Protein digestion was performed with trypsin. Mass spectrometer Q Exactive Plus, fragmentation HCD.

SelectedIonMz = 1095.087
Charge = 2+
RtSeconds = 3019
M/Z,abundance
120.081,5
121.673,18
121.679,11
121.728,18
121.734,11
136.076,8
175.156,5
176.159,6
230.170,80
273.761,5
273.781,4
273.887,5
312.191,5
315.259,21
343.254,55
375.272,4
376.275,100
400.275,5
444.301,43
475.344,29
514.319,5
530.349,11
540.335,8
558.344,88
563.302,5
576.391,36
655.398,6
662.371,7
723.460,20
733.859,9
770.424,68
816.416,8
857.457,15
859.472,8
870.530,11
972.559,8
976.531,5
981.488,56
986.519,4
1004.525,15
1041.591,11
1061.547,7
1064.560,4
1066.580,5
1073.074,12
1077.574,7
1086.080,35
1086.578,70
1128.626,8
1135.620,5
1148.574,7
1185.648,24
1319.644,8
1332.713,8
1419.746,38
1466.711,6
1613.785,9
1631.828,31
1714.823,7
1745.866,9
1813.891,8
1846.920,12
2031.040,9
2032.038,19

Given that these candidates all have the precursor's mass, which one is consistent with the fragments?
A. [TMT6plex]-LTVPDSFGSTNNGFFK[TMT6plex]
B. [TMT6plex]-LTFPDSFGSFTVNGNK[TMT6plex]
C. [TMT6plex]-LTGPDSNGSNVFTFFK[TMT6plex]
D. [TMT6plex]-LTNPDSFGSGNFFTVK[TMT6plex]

It's D: [TMT6plex]-LTNPDSFGSGNFFTVK[TMT6plex]. Matched b and y ions by option: 6 for A, 6 for B, 6 for C and 28 for D.

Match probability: 0.99
Peak assignments: 376.275: y1, 475.344: y2, 576.391: y3, 723.460: y4, 870.530: y5, 1041.591: y7, 1128.626: y8, 1185.648: y9, 1332.713: y10, 1419.746: y11, 1631.828: y13, 816.416: y13^2+, 1745.866: y14, 1846.920: y15, 343.254: b1, 444.301: b2, 558.344: b3, 655.398: b4, 770.424: b5, 857.457: b6, 1004.525: b7, 1061.547: b8, 1148.574: b9, 1319.644: b11, 1466.711: b12, 1613.785: b13, 1714.823: b14, 1813.891: b15, 540.335: b3-H2O, 986.519: b7-H2O, 315.259: a1, 530.349: a3, 976.531: a7, 1086.080: parent-H2O^2+, 1086.578: parent-NH3^2+, 120.081: F immonium, 230.170: tag ion